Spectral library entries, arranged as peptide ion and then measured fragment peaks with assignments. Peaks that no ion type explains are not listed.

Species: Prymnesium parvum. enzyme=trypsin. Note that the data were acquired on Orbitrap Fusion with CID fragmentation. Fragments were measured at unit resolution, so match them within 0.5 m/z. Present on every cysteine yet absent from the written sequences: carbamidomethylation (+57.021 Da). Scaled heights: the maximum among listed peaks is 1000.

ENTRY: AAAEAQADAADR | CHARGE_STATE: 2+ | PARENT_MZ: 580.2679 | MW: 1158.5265
175.2 <285>[y1]  214.1 <173>[b3]  325.2 <128>[b4-H2O]  343.1 <449>[b4]  361.2 <275>[y3]
509.3 <359>[y10++]  542.3 <875>[b6]  543.4 <127>[b6 isotope]  547.3 <773>[y5]  548.3 <200>[y5 isotope]
571.2 <607>[parent-H2O++]  613.3 <205>[b7]  618.3 <1000>[y6]  619.3 <251>[y6 isotope]  746.4 <943>[y7]
747.4 <298>[y7 isotope]  817.3 <315>[y8]  946.4 <141>[y9]  985.4 <143>[b11]
Conf.: 99%

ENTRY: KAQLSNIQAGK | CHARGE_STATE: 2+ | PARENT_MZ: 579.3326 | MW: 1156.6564
186.1 <50>[y2-H2O]  200.1 <129>[b2]  204.1 <135>[y2]  275.2 <317>[y3]  310.2 <86>[b3-H2O]
311.2 <125>[b3-NH3]  328.2 <47>[b3]  385.2 <68>[y4-H2O]  386.3 <92>[y4-NH3]  403.3 <163>[y4]
413.3 <57>[a4]  441.3 <209>[b4]  515.2 <130>[y10++]  516.3 <137>[y5]  517.2 <61>[y5 isotope]
528.2 <76>[b5]  570.3 <444>[parent-H2O++]  630.4 <193>[y6]  642.5 <54>[b6]  717.4 <655>[y7]
738.4 <57>[b7-NH3]  755.6 <152>[b7]  830.5 <499>[y8]  866.5 <73>[b8-NH3]  883.6 <281>[b8]
937.6 <62>[b9-NH3]  940.5 <47>[y9-H2O]  954.6 <296>[b9]  958.6 <450>[y9]  994.5 <45>[b10-NH3]
1011.6 <171>[b10]  1029.6 <1000>[y10]
Conf.: 99%

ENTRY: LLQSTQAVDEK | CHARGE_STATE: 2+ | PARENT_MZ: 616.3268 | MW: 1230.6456
199.2 <165>[a2]  258.1 <204>[y2-H2O]  276.2 <193>[y2]  355.2 <245>[b3]  391.3 <248>[y3]
442.2 <138>[b4]  503.3 <406>[y9++]  560.1 <94>[y10++]  561.1 <185>[y5]  607.3 <1000>[parent-H2O++]
689.4 <130>[y6]  790.3 <91>[y7]  841.4 <299>[b8]  877.4 <407>[y8]  956.5 <96>[b9]
1005.6 <266>[y9]
Conf.: 99%

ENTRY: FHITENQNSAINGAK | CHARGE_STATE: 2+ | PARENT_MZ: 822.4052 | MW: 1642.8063
285.2 <535>[b2]  389.1 <227>[y4]  398.0 <307>[b3]  713.8 <347>[b13++]  813.3 <1000>[parent-H2O++]
902.7 <186>[y9]  1016.3 <299>[y10]  1246.7 <514>[y12]  1255.8 <218>[b11]
Conf.: 99%